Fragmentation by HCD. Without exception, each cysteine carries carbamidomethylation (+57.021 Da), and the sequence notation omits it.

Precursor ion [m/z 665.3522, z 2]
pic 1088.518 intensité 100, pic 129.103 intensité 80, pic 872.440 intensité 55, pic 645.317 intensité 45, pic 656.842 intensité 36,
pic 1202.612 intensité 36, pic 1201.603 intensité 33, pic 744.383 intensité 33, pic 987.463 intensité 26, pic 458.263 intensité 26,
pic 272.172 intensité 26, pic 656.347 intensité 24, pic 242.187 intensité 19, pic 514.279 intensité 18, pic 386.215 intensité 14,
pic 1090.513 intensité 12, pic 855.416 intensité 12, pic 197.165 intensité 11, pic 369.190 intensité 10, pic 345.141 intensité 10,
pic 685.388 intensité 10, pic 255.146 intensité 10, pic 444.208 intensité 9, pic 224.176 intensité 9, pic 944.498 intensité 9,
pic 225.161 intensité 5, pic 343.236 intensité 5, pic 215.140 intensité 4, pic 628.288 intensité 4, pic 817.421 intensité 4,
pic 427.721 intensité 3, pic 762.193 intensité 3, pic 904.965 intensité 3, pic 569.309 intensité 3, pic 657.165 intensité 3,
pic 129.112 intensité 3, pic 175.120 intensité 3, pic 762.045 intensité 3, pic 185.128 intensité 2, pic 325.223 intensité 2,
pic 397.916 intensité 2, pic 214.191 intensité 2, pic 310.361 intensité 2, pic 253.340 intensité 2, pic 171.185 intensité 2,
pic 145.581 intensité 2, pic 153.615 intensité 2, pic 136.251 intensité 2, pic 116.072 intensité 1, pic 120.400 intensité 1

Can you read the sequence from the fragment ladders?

The precursor appears at m/z 665.3522 with charge 2+; its neutral mass is 1328.690 Da.

For the y series, read from the C-terminus and start from water plus a proton (19.018):
y1 175.120: +156.102 = R
y2 272.172: +97.052 = P
y3 386.215: +114.043 = N
y4 514.279: +128.064 = Q
y5 645.317: +131.038 = M
y6 744.383: +99.066 = V
y7 872.440: +128.057 = Q
y8 987.463: +115.023 = D
y9 1088.518: +101.055 = T
y10 1201.603: +113.085 = L/I
How far from the last y ion to MH+? 128.09 = K

Here is the b series, read from the N-terminus and starting from a proton (1.007):
b2 242.187: +241.180 = maybe K + L/I; order not shown
b3 343.236: +101.049 = T
b4 458.263: +115.027 = D
b6 685.388: +227.125 = maybe A + R, or L/I + N, or Q + V; order not shown
b8 944.498: +259.110 = maybe C(+57.02) + V, or M + Q; order not shown
Step from the final b ion to the whole peptide (MH+ - H2O): 367.19 = a gap (residues unknown)

Sequence matched: KLTDQVMQNPR (theoretical mass 1328.687 Da). The steps do not tell L from I, so the letters chosen there are not shown by the ladders.

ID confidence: very strong, 99%
Fragment assignments: y1 at 175.120 | a2 at 214.191 | LT internal at 215.140 | b2-H2O at 224.176 | b2-NH3 at 225.161 | b2 at 242.187 | y2-NH3 at 255.146 | y2 at 272.172 | b3-H2O at 325.223 | b3 at 343.236 | TDQ internal at 345.141 | y3-NH3 at 369.190 | y3 at 386.215 | TDQV internal at 444.208 | b4 at 458.263 | y4 at 514.279 | y5-NH3 at 628.288 | y5 at 645.317 | parent-H2O(2+) at 656.347 | parent-NH3(2+) at 656.842 | b6 at 685.388 | y6 at 744.383 | y7-NH3 at 855.416 | y7 at 872.440 | b8 at 944.498 | y8 at 987.463 | y9 at 1088.518 | y10 at 1201.603 | y10 M+1 at 1202.612